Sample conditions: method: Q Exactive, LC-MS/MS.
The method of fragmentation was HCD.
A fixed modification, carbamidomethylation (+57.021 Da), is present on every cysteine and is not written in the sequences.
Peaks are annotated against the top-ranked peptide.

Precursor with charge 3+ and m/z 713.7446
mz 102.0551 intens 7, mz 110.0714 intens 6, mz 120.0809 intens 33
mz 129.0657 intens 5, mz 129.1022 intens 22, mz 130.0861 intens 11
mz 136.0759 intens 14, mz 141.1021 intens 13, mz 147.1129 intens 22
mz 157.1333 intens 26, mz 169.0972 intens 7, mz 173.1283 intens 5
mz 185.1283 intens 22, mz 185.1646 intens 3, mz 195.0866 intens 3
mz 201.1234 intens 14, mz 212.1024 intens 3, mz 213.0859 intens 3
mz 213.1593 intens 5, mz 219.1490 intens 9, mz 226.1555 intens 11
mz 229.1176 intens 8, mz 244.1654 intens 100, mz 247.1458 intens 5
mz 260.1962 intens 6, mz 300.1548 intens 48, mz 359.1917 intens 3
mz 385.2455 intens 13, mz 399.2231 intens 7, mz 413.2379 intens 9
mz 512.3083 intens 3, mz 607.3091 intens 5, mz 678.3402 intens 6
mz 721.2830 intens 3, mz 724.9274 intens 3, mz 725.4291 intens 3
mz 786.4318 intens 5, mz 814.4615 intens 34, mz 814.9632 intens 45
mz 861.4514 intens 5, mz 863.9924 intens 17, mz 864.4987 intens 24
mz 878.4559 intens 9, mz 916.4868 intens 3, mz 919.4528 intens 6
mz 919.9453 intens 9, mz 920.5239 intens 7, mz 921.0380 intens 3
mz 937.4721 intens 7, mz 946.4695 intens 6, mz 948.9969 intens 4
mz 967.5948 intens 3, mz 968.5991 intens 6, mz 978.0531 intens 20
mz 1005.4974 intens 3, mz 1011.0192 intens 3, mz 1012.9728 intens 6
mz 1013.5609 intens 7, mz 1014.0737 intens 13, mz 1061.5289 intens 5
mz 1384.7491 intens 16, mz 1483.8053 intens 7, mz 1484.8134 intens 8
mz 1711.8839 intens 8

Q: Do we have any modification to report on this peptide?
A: None to report.

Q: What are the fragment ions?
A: y(1)+ 147.1129 | y(2)+ 244.1654 | y(3)+ 359.1917 | y(5)+ 607.3091 | y(6)+ 678.3402 | y(8)+ 878.4559 | y(15)++ 814.4615 | y(16)++ 863.9924 | y(17)++ 920.5239 | y(18)++ 978.0531 | y(19)++ 1013.5609 | b(2)+ 185.1283 | b(3)+ 300.1548 | b(4)+ 413.2379 | b(5)+ 512.3083 | y(1)-H2O+ 129.1022 | y(1)-NH3+ 130.0861 | y(2)-H2O+ 226.1555 | a(2)+ 157.1333 | a(4)+ 385.2455 | int LS-CO 173.1283 | int LV-CO 185.1646 | int LS 201.1234 | int PN 212.1024 | int DP 213.0859 | int LV 213.1593 | int DL 229.1176 | int ADLV 399.2231 | imm F 120.0809 | y(15)++ 13C 814.9632 | y(16)++ 13C 864.4987

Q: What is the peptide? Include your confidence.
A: LADLVGVRPNLLSLAFTDPK 0.99

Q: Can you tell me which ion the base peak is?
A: That's y(2)+ at m/z 244.1654, in other words the last 2 residues (PK), charge 1+.